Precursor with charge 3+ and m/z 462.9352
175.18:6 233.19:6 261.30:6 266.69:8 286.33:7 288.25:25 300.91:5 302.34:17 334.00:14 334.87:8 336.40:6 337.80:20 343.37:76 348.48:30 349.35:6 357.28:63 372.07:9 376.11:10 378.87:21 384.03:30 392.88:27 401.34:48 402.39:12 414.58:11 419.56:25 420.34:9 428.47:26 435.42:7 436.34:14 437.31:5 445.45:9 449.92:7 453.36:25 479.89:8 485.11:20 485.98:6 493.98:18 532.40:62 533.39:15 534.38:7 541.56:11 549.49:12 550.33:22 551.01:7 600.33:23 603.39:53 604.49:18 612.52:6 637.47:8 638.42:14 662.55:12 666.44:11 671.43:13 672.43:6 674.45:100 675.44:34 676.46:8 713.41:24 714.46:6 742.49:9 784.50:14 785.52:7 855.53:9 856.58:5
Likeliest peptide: LDRNTLAAMLIR (99%)
Formula: C59H107N19O17S
Bonds covered: 8 of 11
Protein: Bifunctional ligase/repressor BirA (birA, P06709)
Organism: Escherichia coli
Peptide ends: one end was not made by the enzyme
Fragment matches: y1 +R at 175.18, y2 +I at 288.25, y3 +L at 401.34, y4 +M at 532.40, y4 2+ at 266.69, y5 +A at 603.39, y5 2+ at 302.34, y6 +A at 674.45, y6 2+ at 337.80, y11 2+ at 637.47, b5 at 600.33, b5 2+ at 300.91, b6 +L at 713.41, b7 +A at 784.50, b7 2+ at 392.88, b8 +A at 855.53, b8 2+ at 428.47, b9 2+ +M at 493.98, b10 2+ +L at 550.33, b6-H2O 2+ at 348.48, b10-H2O 2+ at 541.56, a3 or b6 2+ at 357.28, y3 13C at 402.39, y4 13C at 533.39, y5 13C at 604.49, y6 13C at 675.44, b6 13C at 714.46, b7 13C at 785.52, b8 13C at 856.58

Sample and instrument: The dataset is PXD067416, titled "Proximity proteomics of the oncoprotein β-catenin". Organism: Homo sapiens. Transfected 293T cells were labelled with biotin, lysed in RIPA buffer, and biotinylated proteins were captured on streptavidin beads and digested on-bead with trypsin. Peptides were run on nano-LC C18 (60 min) with Orbitrap Velos Pro data-dependent CID. Sample details: strain: HEK293T; material: cells, streptavidin pull-down of biotinylated proteins; genotype: BioID-CTNNB1 fusion, transient; treatment: biotin; dose: 50 µM biotin; time: 18 h biotin labelling; medium: DMEM with 10% fetal bovine serum. Proteins were proteolysed with trypsin. Acquisition details: instrument LTQ Orbitrap Velos, fragmentation CID. MS2 resolution: low (0.5 m/z tolerance).